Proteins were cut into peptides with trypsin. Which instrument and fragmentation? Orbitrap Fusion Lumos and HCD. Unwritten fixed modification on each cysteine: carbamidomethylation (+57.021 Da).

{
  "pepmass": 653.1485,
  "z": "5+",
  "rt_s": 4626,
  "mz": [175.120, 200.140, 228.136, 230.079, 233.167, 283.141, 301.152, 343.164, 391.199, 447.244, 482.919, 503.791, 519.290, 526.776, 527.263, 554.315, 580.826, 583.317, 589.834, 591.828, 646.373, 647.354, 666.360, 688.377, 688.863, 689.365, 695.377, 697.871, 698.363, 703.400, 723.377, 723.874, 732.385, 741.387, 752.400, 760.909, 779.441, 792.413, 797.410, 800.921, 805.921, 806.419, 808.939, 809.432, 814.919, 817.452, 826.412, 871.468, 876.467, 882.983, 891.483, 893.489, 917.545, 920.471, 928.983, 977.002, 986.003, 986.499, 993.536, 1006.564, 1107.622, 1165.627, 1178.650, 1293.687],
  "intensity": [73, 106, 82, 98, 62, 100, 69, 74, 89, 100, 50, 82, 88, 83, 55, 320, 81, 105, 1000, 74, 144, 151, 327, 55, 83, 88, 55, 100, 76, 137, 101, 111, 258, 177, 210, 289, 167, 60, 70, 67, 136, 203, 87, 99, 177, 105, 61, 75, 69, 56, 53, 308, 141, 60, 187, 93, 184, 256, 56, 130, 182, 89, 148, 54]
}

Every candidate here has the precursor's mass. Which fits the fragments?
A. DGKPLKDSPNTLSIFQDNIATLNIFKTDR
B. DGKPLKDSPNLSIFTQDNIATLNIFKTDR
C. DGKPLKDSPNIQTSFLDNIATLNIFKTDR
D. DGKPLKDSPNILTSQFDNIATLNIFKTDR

It is C, DGKPLKDSPNIQTSFLDNIATLNIFKTDR. Matched b and y ions stand at 21 for A, 23 for B, 29 for C and 23 for D.

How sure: 99%
Labelled peaks: 175.120 [y1+], 391.199 [y3+], 519.290 [y4+], 666.360 [y5+], 779.441 [y6+], 893.489 [y7+], 447.244 [y7++], 1006.564 [y8+], 503.791 [y8++], 1107.622 [y9+], 554.315 [y9++], 1178.650 [y10+], 589.834 [y10++], 646.373 [y11++], 703.400 [y12++], 760.909 [y13++], 817.452 [y14++], 301.152 [b3+], 526.776 [b10++], 1165.627 [b11+], 583.317 [b11++], 1293.687 [b12+], 647.354 [b12++], 697.871 [b13++], 741.387 [b14++], 814.919 [b15++], 871.468 [b16++], 928.983 [b17++], 986.003 [b18++], 876.467 [y7-NH3+], 580.826 [y10-H2O++], 752.400 [y13-NH3++], 808.939 [y14-NH3++], 283.141 [b3-H2O+], 688.863 [b13-H2O++], 689.365 [b13-NH3++], 732.385 [b14-H2O++], 805.921 [b15-H2O++], 977.002 [b18-H2O++], 200.140 [int(NI-CO)], 228.136 [int(NI)], 230.079 [int(DN)], 343.164 [int(LDN)], 806.419 [b15-H2O++ iso1], 986.499 [b18++ iso1]